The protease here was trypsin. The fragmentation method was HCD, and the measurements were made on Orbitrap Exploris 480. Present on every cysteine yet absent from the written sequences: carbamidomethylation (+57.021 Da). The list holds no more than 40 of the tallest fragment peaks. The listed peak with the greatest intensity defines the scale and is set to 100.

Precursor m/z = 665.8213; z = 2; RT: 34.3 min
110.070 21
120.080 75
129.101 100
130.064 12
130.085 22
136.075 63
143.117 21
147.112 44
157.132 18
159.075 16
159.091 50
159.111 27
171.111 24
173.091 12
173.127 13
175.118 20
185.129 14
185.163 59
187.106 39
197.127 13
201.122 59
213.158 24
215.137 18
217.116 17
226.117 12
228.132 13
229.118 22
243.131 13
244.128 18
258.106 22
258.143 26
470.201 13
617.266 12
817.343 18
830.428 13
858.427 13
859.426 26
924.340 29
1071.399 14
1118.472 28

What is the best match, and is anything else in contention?
VLSDVAEFCYK
Reliability: secure, 99%

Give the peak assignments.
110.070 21 n/a
120.080 75 F immonium
129.101 100 y1-H2O
130.064 12 n/a
130.085 22 y1-NH3
136.075 63 Y immonium
143.117 21 n/a
147.112 44 y1
157.132 18 n/a
159.075 16 n/a
159.091 50 n/a
159.111 27 n/a
171.111 24 n/a
173.091 12 n/a
173.127 13 n/a
175.118 20 n/a
185.129 14 n/a
185.163 59 a2
187.106 39 n/a
197.127 13 n/a
201.122 59 n/a
213.158 24 b2
215.137 18 n/a
217.116 17 n/a
226.117 12 n/a
228.132 13 n/a
229.118 22 n/a
243.131 13 n/a
244.128 18 n/a
258.106 22 n/a
258.143 26 n/a
470.201 13 y3
617.266 12 y4
817.343 18 y6
830.428 13 n/a
858.427 13 n/a
859.426 26 n/a
924.340 29 n/a
1071.399 14 n/a
1118.472 28 y9

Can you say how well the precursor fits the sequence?
m/z calculated: 665.8210. Resulting error: +0.4 ppm.